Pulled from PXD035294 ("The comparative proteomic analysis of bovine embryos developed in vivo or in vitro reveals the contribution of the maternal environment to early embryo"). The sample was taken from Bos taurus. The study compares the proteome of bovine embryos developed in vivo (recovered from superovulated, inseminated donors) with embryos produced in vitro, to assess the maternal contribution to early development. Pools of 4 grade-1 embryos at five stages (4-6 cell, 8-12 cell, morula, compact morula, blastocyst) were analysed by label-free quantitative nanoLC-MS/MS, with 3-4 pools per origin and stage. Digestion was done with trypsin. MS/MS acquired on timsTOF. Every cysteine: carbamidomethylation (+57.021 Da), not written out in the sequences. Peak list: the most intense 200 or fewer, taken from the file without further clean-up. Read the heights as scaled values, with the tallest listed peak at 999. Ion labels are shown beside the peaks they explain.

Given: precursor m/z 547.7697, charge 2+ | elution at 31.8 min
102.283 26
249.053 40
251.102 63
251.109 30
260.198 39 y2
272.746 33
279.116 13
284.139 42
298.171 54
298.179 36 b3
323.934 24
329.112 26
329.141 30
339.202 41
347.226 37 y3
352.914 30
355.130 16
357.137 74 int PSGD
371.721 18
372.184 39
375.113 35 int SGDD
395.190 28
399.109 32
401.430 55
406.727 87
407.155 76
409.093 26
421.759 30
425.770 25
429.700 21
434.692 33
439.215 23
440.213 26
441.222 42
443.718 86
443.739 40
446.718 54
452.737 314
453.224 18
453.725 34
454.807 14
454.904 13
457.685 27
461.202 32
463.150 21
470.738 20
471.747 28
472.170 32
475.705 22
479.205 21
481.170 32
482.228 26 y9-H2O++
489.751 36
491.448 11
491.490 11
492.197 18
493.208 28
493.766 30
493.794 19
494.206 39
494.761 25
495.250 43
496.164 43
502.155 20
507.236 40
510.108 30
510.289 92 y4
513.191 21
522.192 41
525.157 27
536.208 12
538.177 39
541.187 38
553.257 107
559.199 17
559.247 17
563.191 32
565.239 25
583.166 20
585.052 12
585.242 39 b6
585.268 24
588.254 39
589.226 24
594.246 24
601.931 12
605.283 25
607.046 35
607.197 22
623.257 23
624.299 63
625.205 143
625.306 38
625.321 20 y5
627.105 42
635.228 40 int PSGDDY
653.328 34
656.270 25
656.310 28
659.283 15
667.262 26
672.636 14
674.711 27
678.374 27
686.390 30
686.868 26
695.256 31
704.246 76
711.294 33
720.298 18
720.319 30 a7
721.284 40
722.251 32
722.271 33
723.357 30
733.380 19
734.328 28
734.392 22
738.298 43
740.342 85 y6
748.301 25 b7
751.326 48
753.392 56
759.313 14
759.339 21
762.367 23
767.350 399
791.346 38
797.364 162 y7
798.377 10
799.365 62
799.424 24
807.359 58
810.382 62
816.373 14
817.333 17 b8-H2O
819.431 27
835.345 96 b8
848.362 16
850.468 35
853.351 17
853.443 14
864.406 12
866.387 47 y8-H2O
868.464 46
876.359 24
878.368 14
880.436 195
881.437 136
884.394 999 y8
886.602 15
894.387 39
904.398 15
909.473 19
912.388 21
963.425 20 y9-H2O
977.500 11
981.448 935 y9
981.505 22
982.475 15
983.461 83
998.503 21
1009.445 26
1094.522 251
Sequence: LPSGDDYSLK (confidence 99%)
PTMs: none
Elemental formula: C48H75N11O18
Monoisotopic mass: 1093.5292 Da
Precursor error: -3.9 ppm
Intensity explained: 33%
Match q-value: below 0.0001